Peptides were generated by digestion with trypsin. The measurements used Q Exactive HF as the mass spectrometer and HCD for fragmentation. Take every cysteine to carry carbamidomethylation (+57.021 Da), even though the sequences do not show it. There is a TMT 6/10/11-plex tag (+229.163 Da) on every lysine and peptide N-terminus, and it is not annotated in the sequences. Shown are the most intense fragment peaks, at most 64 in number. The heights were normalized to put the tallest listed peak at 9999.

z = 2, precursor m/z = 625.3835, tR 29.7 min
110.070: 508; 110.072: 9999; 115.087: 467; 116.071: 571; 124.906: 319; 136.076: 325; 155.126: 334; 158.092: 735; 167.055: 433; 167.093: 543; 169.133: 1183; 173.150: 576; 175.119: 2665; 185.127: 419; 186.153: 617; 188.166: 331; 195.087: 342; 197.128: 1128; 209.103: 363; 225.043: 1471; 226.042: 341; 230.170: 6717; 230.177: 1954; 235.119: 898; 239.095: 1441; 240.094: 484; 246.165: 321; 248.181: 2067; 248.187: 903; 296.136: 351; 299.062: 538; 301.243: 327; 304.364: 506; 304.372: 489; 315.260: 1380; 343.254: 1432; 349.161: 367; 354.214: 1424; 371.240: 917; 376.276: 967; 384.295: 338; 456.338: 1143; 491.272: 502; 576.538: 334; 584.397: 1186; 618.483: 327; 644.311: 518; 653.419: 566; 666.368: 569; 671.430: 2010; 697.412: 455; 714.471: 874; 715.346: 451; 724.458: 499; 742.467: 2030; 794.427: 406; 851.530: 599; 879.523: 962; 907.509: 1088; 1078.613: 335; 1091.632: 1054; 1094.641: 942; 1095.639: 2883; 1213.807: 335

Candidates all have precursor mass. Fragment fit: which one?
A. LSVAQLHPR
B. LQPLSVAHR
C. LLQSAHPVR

Candidate C. Compare the matched b and y ions: 3 for A, 3 for B and 11 for C.

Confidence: confident
Peaks accounted for: 110.072 [immonium H] | 158.092 [y(1)-NH3] | 169.133 [PV-CO internal] | 175.119 [y(1)] | 197.128 [PV internal] | 209.103 [AH internal] | 230.170 [tag ion] | 235.119 [HP internal] | 296.136 [SAH internal] | 315.260 [a(1)] | 343.254 [b(1)] | 354.214 [y(3)-NH3] | 371.240 [y(3)] | 456.338 [b(2)] | 491.272 [y(4)-NH3] | 584.397 [b(3)] | 653.419 [b(4)-H2O] | 666.368 [y(6)] | 671.430 [b(4)] | 714.471 [a(5)] | 724.458 [b(5)-H2O] | 742.467 [b(5)] | 794.427 [y(7)] | 851.530 [a(6)] | 879.523 [b(6)] | 907.509 [y(8)]